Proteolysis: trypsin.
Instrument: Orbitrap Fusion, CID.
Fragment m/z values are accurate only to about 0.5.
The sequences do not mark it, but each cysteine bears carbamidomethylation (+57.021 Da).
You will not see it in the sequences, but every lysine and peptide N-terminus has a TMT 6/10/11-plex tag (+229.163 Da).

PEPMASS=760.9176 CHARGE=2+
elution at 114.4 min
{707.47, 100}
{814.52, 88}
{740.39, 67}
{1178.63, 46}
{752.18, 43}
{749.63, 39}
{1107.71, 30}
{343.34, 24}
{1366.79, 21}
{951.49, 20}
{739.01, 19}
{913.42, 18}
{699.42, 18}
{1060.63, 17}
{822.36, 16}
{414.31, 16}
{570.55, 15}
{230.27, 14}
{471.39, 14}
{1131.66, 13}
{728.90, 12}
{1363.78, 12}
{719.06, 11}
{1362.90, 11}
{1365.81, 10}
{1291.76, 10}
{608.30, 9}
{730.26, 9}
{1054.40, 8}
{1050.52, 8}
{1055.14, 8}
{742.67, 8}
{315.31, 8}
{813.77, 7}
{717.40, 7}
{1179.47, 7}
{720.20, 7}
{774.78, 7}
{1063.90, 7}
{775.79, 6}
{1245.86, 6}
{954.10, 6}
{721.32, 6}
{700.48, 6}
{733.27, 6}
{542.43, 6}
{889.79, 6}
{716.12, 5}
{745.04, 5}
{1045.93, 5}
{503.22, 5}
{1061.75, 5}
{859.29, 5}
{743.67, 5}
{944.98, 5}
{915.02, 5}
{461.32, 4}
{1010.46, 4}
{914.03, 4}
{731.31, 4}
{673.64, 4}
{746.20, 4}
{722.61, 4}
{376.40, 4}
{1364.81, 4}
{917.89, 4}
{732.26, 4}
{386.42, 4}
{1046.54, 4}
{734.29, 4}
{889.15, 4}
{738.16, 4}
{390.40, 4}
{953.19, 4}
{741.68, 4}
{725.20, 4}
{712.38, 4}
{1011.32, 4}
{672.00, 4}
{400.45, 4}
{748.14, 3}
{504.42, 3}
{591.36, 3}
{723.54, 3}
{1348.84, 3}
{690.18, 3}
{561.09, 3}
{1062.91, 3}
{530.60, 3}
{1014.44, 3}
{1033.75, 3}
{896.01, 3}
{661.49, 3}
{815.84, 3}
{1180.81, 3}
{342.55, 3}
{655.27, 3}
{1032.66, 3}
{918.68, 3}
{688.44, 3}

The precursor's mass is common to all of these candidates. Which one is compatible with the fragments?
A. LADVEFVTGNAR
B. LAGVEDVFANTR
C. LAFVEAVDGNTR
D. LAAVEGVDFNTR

B
Match counts for b and y ions: 4 for A, 19 for B, 10 for C and 8 for D.

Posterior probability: 99%
Labelled peaks:
ion	m/z
y6	707.47
b6	814.52
y11	1178.63
precursor-H2O^2+	752.18
y10	1107.71
b1	343.34
y8	951.49
b7	913.42
b5	699.42
b8	1060.63
y7	822.36
b2	414.31
b4	570.55
b3	471.39
b9	1131.66
y5	608.30
y9	1050.52
a1	315.31
y11 M+1	1179.47
b10	1245.86
b5 M+1	700.48
a4	542.43
b8 M+1	1061.75
y4	461.32
a2	386.42
y3	390.40
y5-NH3	591.36